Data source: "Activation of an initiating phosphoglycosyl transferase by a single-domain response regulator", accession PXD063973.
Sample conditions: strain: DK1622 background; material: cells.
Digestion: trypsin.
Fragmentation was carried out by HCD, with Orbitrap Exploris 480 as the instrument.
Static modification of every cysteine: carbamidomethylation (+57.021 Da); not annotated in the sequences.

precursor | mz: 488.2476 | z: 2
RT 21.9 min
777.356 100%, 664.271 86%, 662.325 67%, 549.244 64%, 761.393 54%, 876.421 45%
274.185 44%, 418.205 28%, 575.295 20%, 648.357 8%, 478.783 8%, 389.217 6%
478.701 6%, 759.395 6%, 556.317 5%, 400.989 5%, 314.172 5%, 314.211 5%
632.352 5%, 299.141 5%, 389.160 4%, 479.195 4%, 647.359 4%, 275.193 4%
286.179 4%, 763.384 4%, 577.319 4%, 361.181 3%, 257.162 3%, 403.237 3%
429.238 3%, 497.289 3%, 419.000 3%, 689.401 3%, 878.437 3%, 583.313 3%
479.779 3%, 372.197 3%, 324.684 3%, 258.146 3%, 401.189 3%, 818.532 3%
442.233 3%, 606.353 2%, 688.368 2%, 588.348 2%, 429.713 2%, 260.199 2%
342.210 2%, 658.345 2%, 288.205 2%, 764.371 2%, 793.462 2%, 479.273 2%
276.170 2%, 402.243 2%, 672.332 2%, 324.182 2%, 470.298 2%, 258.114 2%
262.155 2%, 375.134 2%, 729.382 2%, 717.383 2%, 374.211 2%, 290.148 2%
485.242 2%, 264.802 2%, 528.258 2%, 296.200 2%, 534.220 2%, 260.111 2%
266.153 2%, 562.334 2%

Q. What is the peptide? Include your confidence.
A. VDVSWDVR
Conf.: near certain
Also possible: none found

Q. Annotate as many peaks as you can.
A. 662.325: y5, 761.393: y6, 876.421: y7, 274.185: y2, 575.295: y4, 389.217: y3, 314.172: b3, 286.179: a3, 257.162: y2-NH3, 372.197: y6-H2O++, 429.713: y7-H2O++

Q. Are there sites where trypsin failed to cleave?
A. None.

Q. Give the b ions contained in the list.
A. b3.

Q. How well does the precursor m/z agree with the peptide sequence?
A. Calculated m/z 488.2483 implies an error of -1.5 ppm.

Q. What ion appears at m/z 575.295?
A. m/z 575.295 represents y4, namely the last 4 residues (WDVR), charge 1+.